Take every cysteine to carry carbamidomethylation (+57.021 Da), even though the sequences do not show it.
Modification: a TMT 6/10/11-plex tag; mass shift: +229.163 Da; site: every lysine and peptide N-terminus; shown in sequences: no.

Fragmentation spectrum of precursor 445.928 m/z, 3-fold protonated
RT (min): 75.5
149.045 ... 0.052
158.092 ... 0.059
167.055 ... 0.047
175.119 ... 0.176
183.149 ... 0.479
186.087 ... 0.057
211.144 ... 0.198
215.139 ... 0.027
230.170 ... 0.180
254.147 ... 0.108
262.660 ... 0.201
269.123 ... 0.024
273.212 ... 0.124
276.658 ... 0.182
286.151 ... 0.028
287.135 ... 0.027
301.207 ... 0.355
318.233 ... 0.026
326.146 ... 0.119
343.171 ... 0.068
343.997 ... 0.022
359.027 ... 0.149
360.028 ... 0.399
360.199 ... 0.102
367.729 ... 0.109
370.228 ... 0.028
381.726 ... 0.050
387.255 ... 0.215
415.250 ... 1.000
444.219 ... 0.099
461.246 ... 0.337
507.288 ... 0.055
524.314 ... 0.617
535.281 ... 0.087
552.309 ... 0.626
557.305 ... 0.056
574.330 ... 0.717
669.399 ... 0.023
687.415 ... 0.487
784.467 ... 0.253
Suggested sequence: ANHPLLTGQR [almost certain]
Mods: only the fixed ones
Share of listed intensity explained: 83%
Backbone bonds with an ion: 8 of 9
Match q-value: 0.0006
Protein match: V-type proton ATPase catalytic subunit A (ATP6V1A, P38606)
Position in protein: 223-232
Species: Homo sapiens
Measured neutral mass: 1334.762 Da
Residues whose order the peaks leave open: G8-Q9
Peak identities: y1-NH3 at 158.092 | y1 at 175.119 | int PL-CO at 183.149 | int GQ at 186.087 | int PL at 211.144 | int LT at 215.139 | cleaved tag at 230.170 | int TGQ-H2O at 269.123 | a1 at 273.212 | b3++ at 276.658 | y2-NH3 at 286.151 | int TGQ at 287.135 | b1 at 301.207 | y3-NH3 at 343.171 | y3 at 360.199 | b5++ at 381.726 | a2 at 387.255 | b2 at 415.250 | y4-NH3 at 444.219 | y4 at 461.246 | a3 at 524.314 | b3-NH3 at 535.281 | b3 at 552.309 | y5-NH3 at 557.305 | y5 at 574.330 | y6-H2O at 669.399 | y6 at 687.415 | y7 at 784.467

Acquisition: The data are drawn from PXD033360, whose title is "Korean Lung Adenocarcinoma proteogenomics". The sample was obtained from Homo sapiens. Digestion enzyme: trypsin. Instrument used: Q Exactive. Fragmentation used: HCD.